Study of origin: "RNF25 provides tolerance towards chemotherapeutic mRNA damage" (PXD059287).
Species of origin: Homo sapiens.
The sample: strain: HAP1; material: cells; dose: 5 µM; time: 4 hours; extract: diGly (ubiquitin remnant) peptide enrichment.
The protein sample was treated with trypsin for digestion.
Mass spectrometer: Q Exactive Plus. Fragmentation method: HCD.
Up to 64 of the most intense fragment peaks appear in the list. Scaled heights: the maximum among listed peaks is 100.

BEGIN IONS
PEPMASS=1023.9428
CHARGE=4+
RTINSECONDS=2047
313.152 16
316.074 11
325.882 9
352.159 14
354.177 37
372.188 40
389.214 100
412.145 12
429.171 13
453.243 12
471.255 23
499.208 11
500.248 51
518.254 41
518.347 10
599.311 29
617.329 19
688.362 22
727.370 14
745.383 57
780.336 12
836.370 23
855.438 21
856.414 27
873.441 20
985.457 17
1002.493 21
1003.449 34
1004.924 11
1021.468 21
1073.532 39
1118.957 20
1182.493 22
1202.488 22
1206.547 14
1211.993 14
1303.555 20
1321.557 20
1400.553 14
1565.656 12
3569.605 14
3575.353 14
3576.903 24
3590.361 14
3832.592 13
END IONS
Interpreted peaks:
  389.21 y2 +K(gg)Q
  518.25 y3 +E
  617.33 y4 +V
  688.36 y5 +A
  745.38 y6 +G
  873.44 y7 +Q
  1002.49 y8 +E
  1073.53 y9 +A
  836.37 b7
  1021.47 b9 +GQ
  1206.55 b11 +GQ
  1321.56 b12 +D
  1182.49 b21++
  372.19 y2-NH3
  500.25 y3-H2O
  599.31 y4-H2O
  727.37 y6-H2O
  855.44 y7-H2O
  856.41 y7-NH3
  985.46 y8-NH3
  1003.45 b9-H2O
  1303.56 b12-H2O
  1202.49 b22-NH3++
  313.15 int PSQ
  429.17 int QGQD
  453.24 int VEK(gg)-H2O
  471.26 int VEK(gg)
Rank 1: ETPWHGQGQGQDQDQDQDQGQGPSQESAAEQGAVEK(gg)Q - 90%
PTMs: a diglycine remnant of ubiquitin on K36
Monoisotopic mass: 4091.7350 Da
Precursor error: +1.7 ppm
Explained intensity: 74%
Bond coverage: 13 of 36
Organism: Homo sapiens
Measured neutral mass: 4091.742 Da
Residues the ladder does not order: E1-Q7, G8-Q9, G10-Q11, Q13-Q21, G22-A28, K36-Q37